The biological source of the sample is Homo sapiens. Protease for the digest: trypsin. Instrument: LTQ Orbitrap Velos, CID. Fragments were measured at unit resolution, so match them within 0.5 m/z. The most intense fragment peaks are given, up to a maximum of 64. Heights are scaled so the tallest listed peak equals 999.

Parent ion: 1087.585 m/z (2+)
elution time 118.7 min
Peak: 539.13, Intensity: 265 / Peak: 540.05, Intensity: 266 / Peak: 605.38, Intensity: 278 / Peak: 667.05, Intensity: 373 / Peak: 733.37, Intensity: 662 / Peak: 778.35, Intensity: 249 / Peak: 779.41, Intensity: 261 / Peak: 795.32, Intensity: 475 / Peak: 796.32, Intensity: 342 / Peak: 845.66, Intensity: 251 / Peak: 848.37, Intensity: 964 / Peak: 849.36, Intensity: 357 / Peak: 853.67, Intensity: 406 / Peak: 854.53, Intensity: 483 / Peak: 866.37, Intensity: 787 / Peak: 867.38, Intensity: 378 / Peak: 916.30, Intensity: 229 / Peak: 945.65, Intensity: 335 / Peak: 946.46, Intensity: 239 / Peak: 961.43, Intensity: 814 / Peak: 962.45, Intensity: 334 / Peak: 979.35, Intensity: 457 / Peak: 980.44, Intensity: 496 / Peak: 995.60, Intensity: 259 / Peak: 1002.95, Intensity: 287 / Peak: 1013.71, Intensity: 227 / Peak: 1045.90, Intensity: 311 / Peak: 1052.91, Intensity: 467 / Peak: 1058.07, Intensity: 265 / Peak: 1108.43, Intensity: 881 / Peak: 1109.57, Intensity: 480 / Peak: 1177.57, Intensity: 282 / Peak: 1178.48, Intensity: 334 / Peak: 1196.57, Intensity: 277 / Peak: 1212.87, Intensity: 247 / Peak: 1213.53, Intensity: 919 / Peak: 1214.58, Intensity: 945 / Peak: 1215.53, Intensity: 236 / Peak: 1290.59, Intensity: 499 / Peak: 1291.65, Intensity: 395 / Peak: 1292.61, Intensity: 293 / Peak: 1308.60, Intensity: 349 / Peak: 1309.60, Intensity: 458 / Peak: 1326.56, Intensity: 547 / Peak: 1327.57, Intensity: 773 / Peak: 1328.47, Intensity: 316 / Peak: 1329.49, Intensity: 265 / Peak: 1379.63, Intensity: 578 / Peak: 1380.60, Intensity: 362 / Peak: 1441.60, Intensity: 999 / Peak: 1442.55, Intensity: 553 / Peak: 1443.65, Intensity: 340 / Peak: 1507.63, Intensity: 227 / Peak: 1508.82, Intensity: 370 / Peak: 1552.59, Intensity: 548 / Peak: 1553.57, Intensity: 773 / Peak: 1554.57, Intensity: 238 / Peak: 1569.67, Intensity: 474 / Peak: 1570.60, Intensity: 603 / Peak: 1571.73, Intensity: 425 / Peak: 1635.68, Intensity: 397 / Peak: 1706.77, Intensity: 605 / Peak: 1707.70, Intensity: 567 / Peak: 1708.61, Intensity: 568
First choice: AVLALHQDLFSLAQQC(+57.02)IDK(+4.03)
P(correct): 99%
Share of listed intensity explained: 53% | Backbone bonds with an ion: 12 of 18 | Taxon: Homo sapiens | Measured neutral mass: 2173.155 Da | Order not fixed by the main ion series: A1-V2, L3-L5, C16-K19
Annotation:
1441.60  y(12)
848.37  b(8)
1213.53  y(10)
1108.43  b(10)
961.43  b(9)
866.37  y(7)
733.37  b(7)
1706.77  y(14)
1379.63  b(13)
1707.70  y(14) 13C
1442.55  y(12) 13C
1326.56  y(11)
1290.59  b(12)-18
1109.57  b(10) 13C
795.32  y(6)
1569.67  y(13)
979.35  y(8)
1291.65  b(12)-18 13C
867.38  y(7) 13C
1380.60  b(13) 13C
849.36  b(8) 13C
1308.60  b(12)
962.45  b(9) 13C
1002.95  y(17)^2+
1177.57  b(11)-18
605.38  b(6)
1196.57  y(10)-17
539.13  y(4)
778.35  y(6)-17
1507.63  b(14)